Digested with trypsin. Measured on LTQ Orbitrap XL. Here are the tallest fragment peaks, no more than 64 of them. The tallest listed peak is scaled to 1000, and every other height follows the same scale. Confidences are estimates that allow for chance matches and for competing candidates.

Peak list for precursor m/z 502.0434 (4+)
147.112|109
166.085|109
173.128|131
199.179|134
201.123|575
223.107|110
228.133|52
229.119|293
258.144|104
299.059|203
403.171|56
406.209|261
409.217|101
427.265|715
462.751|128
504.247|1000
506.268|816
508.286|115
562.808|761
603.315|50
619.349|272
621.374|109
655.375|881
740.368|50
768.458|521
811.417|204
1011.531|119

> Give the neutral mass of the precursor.
(m/z − 1.00728) × 4 = 2004.144 Da.

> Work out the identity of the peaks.
147.112 (y1 +K), 504.247 (y4 +PME), 603.315 (y5 +V), 740.368 (y6 +H), 811.417 (y7 +A), 406.209 (y7(2+)), 462.751 (y8(2+) +I), 1011.531 (y9 +S), 506.268 (y9(2+)), 562.808 (y10(2+) +L), 619.349 (y11(2+) +L), 427.265 (b4), 655.375 (b6 +ID), 768.458 (b7 +L), 258.144 (y2-H2O), 173.128 (int. LS-CO), 201.123 (int. LS), 228.133 (int. QV), 229.119 (int. ID), 409.217 (int. SIAH)

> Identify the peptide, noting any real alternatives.
KAQVIDLLLSIAHVPMEK
Estimated probability: 0.99
Next best: none close

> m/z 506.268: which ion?
m/z 506.268 is y9(2+): the last 9 residues (SIAHVPMEK), charge 2+.

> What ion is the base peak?
That's y4 at m/z 504.247, in other words the last 4 residues (PMEK), charge 1+.

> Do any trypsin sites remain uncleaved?
1 missed, following K1.

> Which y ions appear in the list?
y1, y4, y5, y6, y7, y8, y9, y10 and y11.